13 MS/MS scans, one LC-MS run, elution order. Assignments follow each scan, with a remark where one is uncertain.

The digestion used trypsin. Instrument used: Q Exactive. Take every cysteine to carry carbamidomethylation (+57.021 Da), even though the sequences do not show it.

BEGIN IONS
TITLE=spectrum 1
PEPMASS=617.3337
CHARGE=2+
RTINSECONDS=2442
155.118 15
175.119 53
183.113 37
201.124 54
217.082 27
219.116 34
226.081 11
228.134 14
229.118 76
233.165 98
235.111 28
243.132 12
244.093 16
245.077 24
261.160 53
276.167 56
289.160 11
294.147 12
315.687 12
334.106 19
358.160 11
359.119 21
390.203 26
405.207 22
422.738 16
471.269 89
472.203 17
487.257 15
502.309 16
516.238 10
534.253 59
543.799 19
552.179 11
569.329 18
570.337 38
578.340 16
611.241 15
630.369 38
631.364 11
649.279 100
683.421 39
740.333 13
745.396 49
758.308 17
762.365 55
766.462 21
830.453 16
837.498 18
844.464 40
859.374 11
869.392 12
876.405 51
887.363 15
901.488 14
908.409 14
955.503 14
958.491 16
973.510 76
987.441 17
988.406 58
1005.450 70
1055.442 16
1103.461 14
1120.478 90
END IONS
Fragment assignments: 175.119 [y1+] | 289.160 [y2+] | 502.309 [y4+] | 630.369 [y5+] | 315.687 [y5++] | 745.396 [y6+] | 844.464 [y7+] | 422.738 [y7++] | 973.510 [y8+] | 487.257 [y8++] | 543.799 [y9++] | 261.160 [b2+] | 390.203 [b3+] | 955.503 [y8-H2O+] | 233.165 [a2+] | 472.203 [internal EVDQ]
Candidate sequences: {"FLEVDQAK(+14.02)NR": 0.85}

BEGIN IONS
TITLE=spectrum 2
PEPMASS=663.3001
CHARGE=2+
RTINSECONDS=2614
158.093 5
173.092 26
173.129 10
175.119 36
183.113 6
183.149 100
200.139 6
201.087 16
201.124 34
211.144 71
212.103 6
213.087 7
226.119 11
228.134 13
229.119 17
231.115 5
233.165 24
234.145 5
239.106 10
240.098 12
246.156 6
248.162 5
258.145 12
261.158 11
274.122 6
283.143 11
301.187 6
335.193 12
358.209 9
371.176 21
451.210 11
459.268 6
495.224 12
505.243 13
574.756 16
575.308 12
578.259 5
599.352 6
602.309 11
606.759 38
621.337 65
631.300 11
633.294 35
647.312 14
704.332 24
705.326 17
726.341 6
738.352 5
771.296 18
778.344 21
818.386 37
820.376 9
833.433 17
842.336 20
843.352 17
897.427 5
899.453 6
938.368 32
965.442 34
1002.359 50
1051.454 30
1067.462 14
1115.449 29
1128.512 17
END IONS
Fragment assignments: 248.162 [y2+] | 771.296 [y6+] | 842.336 [y7+] | 1002.359 [y8+] | 1115.449 [y9+] | 606.759 [y10++] | 211.144 [b2+] | 301.187 [y3-H2O+] | 183.149 [a2+] | 371.176 [internal PIC]
Candidate sequences: {"LPICAEM(+31.99)CATK": 0.90}

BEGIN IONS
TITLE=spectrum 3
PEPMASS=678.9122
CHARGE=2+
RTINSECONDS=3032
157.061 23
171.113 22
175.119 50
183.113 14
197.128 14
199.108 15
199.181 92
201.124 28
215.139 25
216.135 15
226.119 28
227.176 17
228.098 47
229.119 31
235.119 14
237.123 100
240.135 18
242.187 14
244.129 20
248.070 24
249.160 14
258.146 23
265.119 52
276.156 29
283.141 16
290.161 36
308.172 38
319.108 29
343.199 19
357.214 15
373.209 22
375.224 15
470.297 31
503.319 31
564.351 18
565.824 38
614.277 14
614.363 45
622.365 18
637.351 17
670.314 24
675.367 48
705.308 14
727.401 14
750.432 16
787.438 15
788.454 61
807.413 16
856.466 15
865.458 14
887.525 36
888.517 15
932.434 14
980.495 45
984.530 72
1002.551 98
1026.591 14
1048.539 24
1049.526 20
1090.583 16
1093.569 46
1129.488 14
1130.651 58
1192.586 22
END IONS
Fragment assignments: no ion series assigned
Candidate sequences: no confident match

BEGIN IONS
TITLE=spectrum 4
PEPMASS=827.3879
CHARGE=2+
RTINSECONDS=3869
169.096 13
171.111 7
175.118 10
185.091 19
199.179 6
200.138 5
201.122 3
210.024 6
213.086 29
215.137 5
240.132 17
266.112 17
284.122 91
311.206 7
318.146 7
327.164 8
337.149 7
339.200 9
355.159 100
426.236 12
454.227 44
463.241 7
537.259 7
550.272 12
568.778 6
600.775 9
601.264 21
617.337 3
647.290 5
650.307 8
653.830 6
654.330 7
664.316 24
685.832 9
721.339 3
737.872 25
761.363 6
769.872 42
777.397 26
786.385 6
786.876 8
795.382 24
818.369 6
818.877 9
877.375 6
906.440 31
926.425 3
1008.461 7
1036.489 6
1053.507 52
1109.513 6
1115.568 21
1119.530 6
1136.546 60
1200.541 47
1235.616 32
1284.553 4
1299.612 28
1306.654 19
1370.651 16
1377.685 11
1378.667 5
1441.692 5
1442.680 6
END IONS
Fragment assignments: 463.241 [y3+] | 1200.541 [y9+] | 600.775 [y9++] | 1299.612 [y10+] | 650.307 [y10++] | 1370.651 [y11+] | 685.832 [y11++] | 1441.692 [y12+] | 721.339 [y12++] | 769.872 [y13++] | 213.086 [b2+] | 284.122 [b3+] | 355.159 [b4+] | 454.227 [b5+] | 761.363 [y13-NH3++] | 266.112 [b3-H2O+] | 337.149 [b4-H2O+] | 185.091 [a2+] | 327.164 [a4+] | 426.236 [a5+] | 818.877 [prec-NH3++] | 169.096 [internal PA] | 171.111 [internal AV] | 240.132 [internal PAA] | 339.200 [internal PAAV]
Candidate sequences: {"DPAAVM(+31.99)FEINACRK": 0.35}

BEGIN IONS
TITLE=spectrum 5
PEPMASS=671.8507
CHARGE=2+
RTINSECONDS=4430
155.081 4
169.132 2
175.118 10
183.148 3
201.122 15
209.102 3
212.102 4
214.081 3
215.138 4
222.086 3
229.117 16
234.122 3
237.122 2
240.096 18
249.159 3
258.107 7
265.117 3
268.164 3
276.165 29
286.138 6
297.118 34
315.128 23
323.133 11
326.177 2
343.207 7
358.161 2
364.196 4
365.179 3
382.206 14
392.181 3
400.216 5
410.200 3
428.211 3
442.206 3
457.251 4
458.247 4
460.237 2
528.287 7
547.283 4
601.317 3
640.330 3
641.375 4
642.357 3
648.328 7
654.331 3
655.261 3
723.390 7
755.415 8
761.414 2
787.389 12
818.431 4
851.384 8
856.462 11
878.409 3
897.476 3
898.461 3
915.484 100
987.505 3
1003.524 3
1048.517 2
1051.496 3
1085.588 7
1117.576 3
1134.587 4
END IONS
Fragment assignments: no ion series assigned
Candidate sequences: no confident match

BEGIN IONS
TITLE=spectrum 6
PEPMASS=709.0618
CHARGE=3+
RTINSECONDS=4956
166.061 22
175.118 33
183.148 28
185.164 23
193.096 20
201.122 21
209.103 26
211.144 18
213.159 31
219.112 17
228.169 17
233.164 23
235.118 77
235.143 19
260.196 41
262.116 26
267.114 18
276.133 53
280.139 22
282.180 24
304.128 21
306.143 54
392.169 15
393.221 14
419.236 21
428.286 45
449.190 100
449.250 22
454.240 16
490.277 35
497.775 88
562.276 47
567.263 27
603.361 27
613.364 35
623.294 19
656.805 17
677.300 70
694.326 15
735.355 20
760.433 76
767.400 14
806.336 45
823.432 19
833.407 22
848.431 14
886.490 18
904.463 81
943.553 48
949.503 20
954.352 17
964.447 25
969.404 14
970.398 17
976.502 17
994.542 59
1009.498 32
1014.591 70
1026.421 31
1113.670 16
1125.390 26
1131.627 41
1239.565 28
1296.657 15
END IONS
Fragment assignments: no ion series assigned
Candidate sequences: unidentified

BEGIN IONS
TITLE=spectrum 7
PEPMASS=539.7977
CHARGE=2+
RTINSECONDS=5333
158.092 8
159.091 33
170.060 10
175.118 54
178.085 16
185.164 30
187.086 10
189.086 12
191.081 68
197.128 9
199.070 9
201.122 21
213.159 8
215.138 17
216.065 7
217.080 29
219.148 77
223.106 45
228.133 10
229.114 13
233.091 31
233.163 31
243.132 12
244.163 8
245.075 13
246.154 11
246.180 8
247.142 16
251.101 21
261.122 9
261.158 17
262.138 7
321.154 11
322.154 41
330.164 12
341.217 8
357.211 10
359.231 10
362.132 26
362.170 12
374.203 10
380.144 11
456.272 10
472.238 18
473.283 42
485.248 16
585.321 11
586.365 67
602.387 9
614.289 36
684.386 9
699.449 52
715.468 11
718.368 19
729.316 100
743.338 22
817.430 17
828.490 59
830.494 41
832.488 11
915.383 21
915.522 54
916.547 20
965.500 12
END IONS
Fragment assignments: 262.138 [y2+] | 718.368 [y6+] | 817.430 [y7+] | 261.158 [b2+] | 472.238 [y4-H2O+] | 233.163 [a2+]
Candidate sequences: {"IFVIDEVDK via the M+1 peak": 0.45}

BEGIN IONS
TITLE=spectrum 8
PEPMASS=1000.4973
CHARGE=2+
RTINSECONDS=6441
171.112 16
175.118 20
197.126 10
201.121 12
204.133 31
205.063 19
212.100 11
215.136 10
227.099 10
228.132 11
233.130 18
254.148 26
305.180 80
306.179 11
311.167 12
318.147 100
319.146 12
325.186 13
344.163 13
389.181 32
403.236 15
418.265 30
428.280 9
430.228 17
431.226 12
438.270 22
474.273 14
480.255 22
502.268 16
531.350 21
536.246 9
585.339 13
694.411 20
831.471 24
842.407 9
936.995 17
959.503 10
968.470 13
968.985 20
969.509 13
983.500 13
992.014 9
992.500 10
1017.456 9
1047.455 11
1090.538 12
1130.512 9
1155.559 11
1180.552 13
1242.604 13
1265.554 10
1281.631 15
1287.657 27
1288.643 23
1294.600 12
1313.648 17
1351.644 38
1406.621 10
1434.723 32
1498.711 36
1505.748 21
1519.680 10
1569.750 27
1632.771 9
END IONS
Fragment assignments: 204.133 [y2+] | 305.180 [y3+] | 418.265 [y4+] | 531.350 [y5+] | 694.411 [y6+] | 831.471 [y7+] | 1351.644 [y12+] | 1498.711 [y13+] | 1569.750 [y14+] | 1434.723 [y13-CH4SO+] | 1505.748 [y14-CH4SO+]
Candidate sequences: {"LAMIAFGGMM(+15.99)QHYLLTGK via the M+2 peak": 0.45, "LAMIAFGGM(+15.99)MQHYLLTGK via the M+2 peak": 0.45}
Positional isomers that this scan does not fully resolve.

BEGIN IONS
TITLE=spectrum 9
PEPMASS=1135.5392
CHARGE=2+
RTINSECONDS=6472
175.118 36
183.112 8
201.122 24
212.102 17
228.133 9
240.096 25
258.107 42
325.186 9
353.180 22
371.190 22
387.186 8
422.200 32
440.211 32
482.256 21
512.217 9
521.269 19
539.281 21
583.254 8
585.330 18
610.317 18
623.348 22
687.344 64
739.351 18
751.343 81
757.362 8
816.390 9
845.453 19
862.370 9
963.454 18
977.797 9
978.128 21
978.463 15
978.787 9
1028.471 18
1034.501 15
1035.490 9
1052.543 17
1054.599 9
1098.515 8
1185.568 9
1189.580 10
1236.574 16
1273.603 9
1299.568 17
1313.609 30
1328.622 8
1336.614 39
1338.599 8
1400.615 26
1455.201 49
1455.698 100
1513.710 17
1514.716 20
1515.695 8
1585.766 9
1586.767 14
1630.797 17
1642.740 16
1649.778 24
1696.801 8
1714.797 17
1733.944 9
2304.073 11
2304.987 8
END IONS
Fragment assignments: 583.254 [y5+] | 751.343 [y7+] | 1299.568 [y12+] | 1400.615 [y13+] | 1513.710 [y14+] | 1642.740 [y15+] | 258.107 [b2+] | 371.190 [b3+] | 757.362 [b7+] | 201.122 [y2-NH3+] | 687.344 [y7-CH4SO+] | 816.390 [y8-CH4SO+] | 862.370 [y8-H2O+] | 963.454 [y9-CH4SO+] | 1336.614 [y13-CH4SO+] | 1649.778 [y16-CH4SO+] | 240.096 [b2-H2O+] | 353.180 [b3-H2O+] | 440.211 [b4-H2O+] | 539.281 [b5-H2O+] | 610.317 [b6-H2O+] | 739.351 [b7-H2O+] | 387.186 [internal SVAE] | 1514.716 [y14+ M+1]
Candidate sequences: {"EQLSVAEITNSAFEPASMM(+15.99)AK": 0.50, "EQLSVAEITNSAFEPASM(+15.99)MAK": 0.40}
Positional isomers that this scan does not fully resolve.

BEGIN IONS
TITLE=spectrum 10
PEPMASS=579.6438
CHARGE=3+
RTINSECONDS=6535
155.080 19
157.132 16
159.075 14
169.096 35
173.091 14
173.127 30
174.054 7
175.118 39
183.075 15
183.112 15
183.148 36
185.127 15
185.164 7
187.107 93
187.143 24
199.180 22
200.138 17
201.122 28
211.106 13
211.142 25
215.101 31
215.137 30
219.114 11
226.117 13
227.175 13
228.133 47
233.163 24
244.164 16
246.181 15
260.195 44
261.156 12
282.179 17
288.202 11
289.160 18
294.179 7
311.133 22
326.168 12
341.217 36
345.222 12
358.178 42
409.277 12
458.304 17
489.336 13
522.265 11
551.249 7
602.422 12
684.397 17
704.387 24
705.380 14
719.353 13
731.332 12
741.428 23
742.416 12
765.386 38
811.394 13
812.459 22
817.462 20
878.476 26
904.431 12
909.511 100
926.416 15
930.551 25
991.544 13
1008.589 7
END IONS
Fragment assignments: 175.118 [y1+] | 345.222 [y3+] | 458.304 [y4+] | 294.179 [y5++] | 684.397 [y6+] | 741.428 [y7+] | 812.459 [y8+] | 909.511 [y9+] | 1008.589 [y10+] | 991.544 [y10-NH3+]
Candidate sequences: {"DTGNPIMVPAGPELLGR": 0.90}

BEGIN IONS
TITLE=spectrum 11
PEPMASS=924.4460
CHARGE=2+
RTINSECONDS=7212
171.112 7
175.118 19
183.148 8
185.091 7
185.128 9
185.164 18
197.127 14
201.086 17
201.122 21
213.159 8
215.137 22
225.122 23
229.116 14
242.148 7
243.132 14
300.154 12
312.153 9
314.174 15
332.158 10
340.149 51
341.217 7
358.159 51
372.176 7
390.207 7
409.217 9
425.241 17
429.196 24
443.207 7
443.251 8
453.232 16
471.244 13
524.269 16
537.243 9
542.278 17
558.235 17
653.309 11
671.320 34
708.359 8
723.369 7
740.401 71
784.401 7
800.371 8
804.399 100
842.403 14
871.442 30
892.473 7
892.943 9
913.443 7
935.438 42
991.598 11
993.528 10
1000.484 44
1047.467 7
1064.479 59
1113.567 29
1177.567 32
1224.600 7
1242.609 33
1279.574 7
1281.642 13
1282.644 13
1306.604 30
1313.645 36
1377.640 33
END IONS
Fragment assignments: no ion series assigned
Candidate sequences: unassigned

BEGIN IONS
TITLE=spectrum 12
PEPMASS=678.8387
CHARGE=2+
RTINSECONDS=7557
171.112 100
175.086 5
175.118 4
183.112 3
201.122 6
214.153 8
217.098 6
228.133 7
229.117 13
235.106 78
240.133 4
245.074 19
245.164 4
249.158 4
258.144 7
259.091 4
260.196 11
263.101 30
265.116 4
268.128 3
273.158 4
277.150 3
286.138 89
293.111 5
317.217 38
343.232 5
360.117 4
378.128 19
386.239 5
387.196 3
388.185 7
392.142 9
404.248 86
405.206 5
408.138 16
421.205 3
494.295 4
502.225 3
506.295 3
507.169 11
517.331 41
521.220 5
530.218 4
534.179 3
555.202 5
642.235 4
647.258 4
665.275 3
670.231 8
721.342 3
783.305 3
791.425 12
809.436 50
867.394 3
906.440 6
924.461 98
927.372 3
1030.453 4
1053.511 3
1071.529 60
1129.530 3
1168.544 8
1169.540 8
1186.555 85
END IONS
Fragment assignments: no ion series assigned
Candidate sequences: no confident match

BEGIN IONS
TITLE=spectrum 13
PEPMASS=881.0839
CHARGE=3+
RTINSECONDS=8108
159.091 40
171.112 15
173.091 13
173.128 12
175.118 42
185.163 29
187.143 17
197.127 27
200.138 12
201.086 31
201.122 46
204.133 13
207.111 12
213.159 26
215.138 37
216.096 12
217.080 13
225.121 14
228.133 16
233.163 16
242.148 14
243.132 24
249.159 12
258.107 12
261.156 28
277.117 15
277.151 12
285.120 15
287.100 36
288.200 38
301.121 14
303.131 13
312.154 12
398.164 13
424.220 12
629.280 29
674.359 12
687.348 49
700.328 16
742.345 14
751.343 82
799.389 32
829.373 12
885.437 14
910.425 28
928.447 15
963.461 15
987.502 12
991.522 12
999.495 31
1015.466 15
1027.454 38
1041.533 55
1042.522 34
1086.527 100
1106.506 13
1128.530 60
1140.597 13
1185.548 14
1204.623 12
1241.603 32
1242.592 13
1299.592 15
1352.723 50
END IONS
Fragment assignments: 751.343 [y7+] | 1027.454 [y9+] | 1185.548 [y11+] | 1299.592 [y12+] | 629.280 [b5+] | 742.345 [b6+] | 829.373 [b7+] | 928.447 [b8+] | 999.495 [b9+] | 1128.530 [b10+] | 1241.603 [b11+] | 200.138 [y2-H2O+] | 201.122 [y2-NH3+] | 687.348 [y7-CH4SO+] | 963.461 [y9-CH4SO+] | 910.425 [b8-H2O+] | 799.389 [b15-NH3++] | 285.120 [internal TNS-H2O] | 303.131 [internal TNS]
Candidate sequences: {"AFH(+15.99)EQLSVAEITNSAFEPASMM(+15.99)AK": 0.20, "AFH(+15.99)EQLSVAEITNSAFEPASM(+15.99)MAK": 0.15}
Positional isomers that this scan does not fully resolve.